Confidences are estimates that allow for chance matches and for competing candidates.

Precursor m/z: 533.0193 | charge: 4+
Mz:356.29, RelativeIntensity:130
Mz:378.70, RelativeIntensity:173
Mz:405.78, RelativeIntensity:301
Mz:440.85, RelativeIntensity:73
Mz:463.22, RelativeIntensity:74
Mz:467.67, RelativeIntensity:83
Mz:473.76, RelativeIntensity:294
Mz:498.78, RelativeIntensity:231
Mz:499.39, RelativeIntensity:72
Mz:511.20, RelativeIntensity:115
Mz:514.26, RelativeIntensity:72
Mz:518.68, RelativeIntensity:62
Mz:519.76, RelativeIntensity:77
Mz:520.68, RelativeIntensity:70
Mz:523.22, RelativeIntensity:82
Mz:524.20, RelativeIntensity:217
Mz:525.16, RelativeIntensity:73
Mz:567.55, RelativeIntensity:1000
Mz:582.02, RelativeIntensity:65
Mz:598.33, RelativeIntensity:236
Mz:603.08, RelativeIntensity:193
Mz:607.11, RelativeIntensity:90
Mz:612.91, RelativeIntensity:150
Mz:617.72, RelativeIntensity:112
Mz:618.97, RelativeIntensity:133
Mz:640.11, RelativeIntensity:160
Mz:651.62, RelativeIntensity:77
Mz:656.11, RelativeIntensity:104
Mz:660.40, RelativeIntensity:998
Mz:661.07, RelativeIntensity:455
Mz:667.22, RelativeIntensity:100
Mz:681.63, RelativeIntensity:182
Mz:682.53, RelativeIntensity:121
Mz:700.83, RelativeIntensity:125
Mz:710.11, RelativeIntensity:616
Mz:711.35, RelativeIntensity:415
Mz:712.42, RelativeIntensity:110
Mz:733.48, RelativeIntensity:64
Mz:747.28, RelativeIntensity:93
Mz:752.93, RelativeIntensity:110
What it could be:
1. HSMELLVDAPMDM(+15.99)GLGIKR - 80%
2. HSMELLVDAPM(+15.99)DMGLGIKR - 20%
Same sequence; the site is what is uncertain.
Observed mass: 2128.048 Da
Explained peaks, taking the likeliest candidate:
Mz:356.29, RelativeIntensity:130, id:b3 or b6²⁺
Mz:378.70, RelativeIntensity:173, id:unassigned
Mz:405.78, RelativeIntensity:301, id:b7²⁺
Mz:440.85, RelativeIntensity:73, id:y12³⁺
Mz:463.22, RelativeIntensity:74, id:b8²⁺
Mz:467.67, RelativeIntensity:83, id:unassigned
Mz:473.76, RelativeIntensity:294, id:unassigned
Mz:498.78, RelativeIntensity:231, id:b9²⁺
Mz:499.39, RelativeIntensity:72, id:unassigned
Mz:511.20, RelativeIntensity:115, id:unassigned
Mz:514.26, RelativeIntensity:72, id:unassigned
Mz:518.68, RelativeIntensity:62, id:unassigned
Mz:519.76, RelativeIntensity:77, id:unassigned
Mz:520.68, RelativeIntensity:70, id:unassigned
Mz:523.22, RelativeIntensity:82, id:unassigned
Mz:524.20, RelativeIntensity:217, id:unassigned
Mz:525.16, RelativeIntensity:73, id:unassigned
Mz:567.55, RelativeIntensity:1000, id:y10²⁺
Mz:582.02, RelativeIntensity:65, id:unassigned
Mz:598.33, RelativeIntensity:236, id:b5
Mz:603.08, RelativeIntensity:193, id:y11²⁺
Mz:607.11, RelativeIntensity:90, id:unassigned
Mz:612.91, RelativeIntensity:150, id:b11²⁺
Mz:617.72, RelativeIntensity:112, id:unassigned
Mz:618.97, RelativeIntensity:133, id:unassigned
Mz:640.11, RelativeIntensity:160, id:unassigned
Mz:651.62, RelativeIntensity:77, id:unassigned
Mz:656.11, RelativeIntensity:104, id:unassigned
Mz:660.40, RelativeIntensity:998, id:y12²⁺
Mz:661.07, RelativeIntensity:455, id:unassigned
Mz:667.22, RelativeIntensity:100, id:unassigned
Mz:681.63, RelativeIntensity:182, id:unassigned
Mz:682.53, RelativeIntensity:121, id:unassigned
Mz:700.83, RelativeIntensity:125, id:unassigned
Mz:710.11, RelativeIntensity:616, id:y13²⁺
Mz:711.35, RelativeIntensity:415, id:unassigned
Mz:712.42, RelativeIntensity:110, id:unassigned
Mz:733.48, RelativeIntensity:64, id:unassigned
Mz:747.28, RelativeIntensity:93, id:unassigned
Mz:752.93, RelativeIntensity:110, id:unassigned

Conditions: The study's record names Bathymodiolus thermophilus and Bathymodiolus azoricus. The sample: material: gill tissue. Proteolysis was carried out with trypsin. Low-resolution MS/MS; allow 0.5 m/z on fragment masses.